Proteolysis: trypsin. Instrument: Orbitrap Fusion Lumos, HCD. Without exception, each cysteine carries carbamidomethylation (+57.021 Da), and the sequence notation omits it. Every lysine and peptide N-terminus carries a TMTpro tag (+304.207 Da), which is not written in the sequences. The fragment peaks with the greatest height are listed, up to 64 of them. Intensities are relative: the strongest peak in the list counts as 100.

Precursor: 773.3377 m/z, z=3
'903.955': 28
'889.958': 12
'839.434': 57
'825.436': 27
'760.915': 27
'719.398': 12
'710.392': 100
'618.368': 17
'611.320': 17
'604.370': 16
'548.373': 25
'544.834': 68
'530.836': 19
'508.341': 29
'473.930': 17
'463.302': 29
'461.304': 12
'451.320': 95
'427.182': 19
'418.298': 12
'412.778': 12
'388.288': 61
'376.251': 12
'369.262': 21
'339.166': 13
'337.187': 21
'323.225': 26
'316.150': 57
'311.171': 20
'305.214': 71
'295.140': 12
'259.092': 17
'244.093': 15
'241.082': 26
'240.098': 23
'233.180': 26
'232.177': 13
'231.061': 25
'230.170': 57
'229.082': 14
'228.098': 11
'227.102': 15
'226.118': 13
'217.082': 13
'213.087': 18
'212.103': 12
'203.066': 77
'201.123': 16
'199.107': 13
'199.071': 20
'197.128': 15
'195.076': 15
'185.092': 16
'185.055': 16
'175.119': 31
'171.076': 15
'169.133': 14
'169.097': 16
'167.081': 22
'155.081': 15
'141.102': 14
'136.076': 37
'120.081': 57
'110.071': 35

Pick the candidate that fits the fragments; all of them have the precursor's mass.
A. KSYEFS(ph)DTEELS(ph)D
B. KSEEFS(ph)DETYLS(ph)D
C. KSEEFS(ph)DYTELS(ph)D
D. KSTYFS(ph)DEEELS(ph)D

It is D, KSTYFS(ph)DEEELS(ph)D.

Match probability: 99%
Annotated peaks: 120.081 [immonium F] | 136.076 [immonium Y] | 203.066 [y2-H3PO4] | 305.214 [intact tag] | 316.150 [y3-H3PO4] | 369.262 [b1²⁺] | 412.778 [b2²⁺] | 463.302 [b3²⁺] | 544.834 [b4²⁺] | 618.368 [b5²⁺] | 710.392 [b7-H3PO4²⁺] | 839.434 [b9-H3PO4²⁺] | 903.955 [b10-H3PO4²⁺]